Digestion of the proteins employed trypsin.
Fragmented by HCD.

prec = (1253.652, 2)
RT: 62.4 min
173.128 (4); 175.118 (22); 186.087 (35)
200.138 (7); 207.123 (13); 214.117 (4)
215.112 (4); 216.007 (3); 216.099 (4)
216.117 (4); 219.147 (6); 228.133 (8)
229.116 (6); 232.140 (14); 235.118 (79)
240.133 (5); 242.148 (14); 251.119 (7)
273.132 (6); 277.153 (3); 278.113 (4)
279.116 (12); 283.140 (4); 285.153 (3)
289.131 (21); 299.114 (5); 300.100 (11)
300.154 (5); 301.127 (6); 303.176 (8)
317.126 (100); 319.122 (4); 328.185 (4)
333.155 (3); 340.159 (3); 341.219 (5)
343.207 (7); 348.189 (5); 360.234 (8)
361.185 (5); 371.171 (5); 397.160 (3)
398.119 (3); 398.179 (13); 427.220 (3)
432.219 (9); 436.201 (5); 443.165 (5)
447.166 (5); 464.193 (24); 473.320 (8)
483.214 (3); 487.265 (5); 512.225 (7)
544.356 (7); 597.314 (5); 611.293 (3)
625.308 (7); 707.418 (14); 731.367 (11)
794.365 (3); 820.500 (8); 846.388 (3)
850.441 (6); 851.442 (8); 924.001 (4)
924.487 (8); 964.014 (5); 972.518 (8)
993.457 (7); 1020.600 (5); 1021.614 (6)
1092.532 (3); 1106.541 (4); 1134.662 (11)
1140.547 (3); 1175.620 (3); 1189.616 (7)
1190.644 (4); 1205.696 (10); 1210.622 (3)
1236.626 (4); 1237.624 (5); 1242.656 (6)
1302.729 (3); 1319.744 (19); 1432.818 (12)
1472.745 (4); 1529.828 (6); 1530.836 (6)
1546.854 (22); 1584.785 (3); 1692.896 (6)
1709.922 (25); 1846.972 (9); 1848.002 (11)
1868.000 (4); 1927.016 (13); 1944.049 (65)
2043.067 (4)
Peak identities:
ion	m/z
y1	175.118
y2	232.140
y3	360.234
y4	473.320
y5	544.356
y6	707.418
y7	820.500
y9	1020.600
y10	1134.662
y11	1205.696
y12	1319.744
y13	1432.818
y14	1546.854
y15	1709.922
y16	1846.972
y16++	924.001
y17	1944.049
y17++	972.518
b2	186.087
b3	317.126
b4	464.193
y2-NH3	215.112
y3-NH3	343.207
y12-NH3	1302.729
y14-NH3	1529.828
y15-NH3	1692.896
y17-NH3	1927.016
y17-NH3++	964.014
b3-H2O	299.114
b3-NH3	300.100
b4-NH3	447.166
a3	289.131
a4	436.201
NL-CO internal	200.138
PH-CO internal	207.123
NL internal	228.133
PH internal	235.118
MF-CO internal	251.119
HY-CO internal	273.132
IY internal	277.153
YN internal	278.113
MF internal	279.116
HY internal	301.127
IYA internal	348.189
PHY internal	398.179
PHYN internal	512.225
PHYNL internal	625.308
y14-NH3 isotope	1530.836
Putative peptide: NAMFVPHYNLNANSIIYALKGR (toss-up); alternatively NAMFVPHYNLNANSILYALKGR (toss-up)
Measured neutral mass: 2505.289 Da